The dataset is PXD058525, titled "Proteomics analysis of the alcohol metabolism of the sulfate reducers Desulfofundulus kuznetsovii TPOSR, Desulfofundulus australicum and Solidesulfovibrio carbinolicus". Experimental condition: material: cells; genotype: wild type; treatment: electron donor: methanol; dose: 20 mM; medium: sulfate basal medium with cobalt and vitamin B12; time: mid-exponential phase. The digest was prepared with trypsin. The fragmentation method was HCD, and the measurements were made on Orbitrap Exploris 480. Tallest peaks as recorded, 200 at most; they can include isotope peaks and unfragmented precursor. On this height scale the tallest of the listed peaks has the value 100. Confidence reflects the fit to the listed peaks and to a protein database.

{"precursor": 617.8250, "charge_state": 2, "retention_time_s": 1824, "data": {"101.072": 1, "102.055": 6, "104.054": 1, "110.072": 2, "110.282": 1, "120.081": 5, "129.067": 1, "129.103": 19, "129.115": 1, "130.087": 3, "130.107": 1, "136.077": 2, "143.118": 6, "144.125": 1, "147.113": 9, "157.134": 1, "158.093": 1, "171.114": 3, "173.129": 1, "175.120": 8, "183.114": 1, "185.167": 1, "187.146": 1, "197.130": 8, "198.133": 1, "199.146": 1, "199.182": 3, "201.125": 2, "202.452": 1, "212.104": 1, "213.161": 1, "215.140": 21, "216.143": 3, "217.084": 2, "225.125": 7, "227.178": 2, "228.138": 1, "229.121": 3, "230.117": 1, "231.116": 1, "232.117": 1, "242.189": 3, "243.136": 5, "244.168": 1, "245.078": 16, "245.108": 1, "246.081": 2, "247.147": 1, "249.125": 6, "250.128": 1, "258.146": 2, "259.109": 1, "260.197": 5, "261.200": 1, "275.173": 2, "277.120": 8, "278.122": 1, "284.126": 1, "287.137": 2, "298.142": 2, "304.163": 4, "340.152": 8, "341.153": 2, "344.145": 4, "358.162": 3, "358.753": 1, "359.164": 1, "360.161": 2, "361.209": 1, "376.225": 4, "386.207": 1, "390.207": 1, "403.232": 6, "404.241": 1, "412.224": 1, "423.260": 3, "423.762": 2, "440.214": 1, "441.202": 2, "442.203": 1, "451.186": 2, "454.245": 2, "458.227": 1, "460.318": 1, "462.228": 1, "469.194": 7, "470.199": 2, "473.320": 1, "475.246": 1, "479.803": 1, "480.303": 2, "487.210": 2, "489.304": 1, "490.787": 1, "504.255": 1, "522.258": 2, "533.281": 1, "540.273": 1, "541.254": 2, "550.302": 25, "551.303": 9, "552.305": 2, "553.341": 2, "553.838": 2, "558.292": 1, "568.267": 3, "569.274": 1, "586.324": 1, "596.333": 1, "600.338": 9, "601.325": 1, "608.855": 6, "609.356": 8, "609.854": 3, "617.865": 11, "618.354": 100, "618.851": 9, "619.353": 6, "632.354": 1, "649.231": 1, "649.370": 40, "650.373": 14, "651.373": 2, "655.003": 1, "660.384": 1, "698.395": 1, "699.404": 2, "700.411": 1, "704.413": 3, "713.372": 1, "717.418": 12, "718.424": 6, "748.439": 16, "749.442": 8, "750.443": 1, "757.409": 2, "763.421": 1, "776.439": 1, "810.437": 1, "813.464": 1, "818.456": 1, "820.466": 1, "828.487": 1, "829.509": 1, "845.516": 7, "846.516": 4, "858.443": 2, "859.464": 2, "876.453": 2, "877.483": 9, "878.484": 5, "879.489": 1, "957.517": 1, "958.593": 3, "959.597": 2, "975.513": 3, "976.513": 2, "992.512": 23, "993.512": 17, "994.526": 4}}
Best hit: ELDEVVFVER
Certainty: 99%
Formula: C55H87N13O19
Monoisotopic mass: 1233.6241 Da
Mass error: +9.2 ppm
Bonds covered: 8 of 9
Protein: Chemotaxis protein CheV (C3Y92_12830, A0A4V0YQZ9)
Residues: 169-178
Precursor neutral mass: 1233.635 Da
Marked peaks:
mz,ion
649.370,y5
550.302,y4
992.512,y8
215.140,a2
993.512,y8 13C
748.439,y6
245.078,int. DE
650.373,y5 13C
877.483,y7
551.303,y4 13C
175.120,y1
340.152,b3-H2O
749.442,y6 13C
225.125,b2-H2O
469.194,b4-H2O
403.232,y3
102.055,a1
878.484,y7 13C
243.136,b2
120.081,F immonium
344.145,int. DEV
304.163,y2
358.162,b3
216.143,a2 13C
229.121,int. LD
568.267,b5-H2O
341.153,b3-H2O 13C
859.464,y7-H2O
651.373,y5 13C2
246.081,int. DE 13C
487.210,b4
552.305,y4 13C2
287.137,y2-NH3
201.125,int. LD-CO
217.084,int. DE-CO
470.199,b4-H2O 13C
750.443,y6 13C2
129.115,R immonium
879.489,y7 13C2
569.274,b5-H2O 13C
386.207,y3-NH3
247.147,int. VF
359.164,b3 13C
199.146,int. VV
158.093,y1-NH3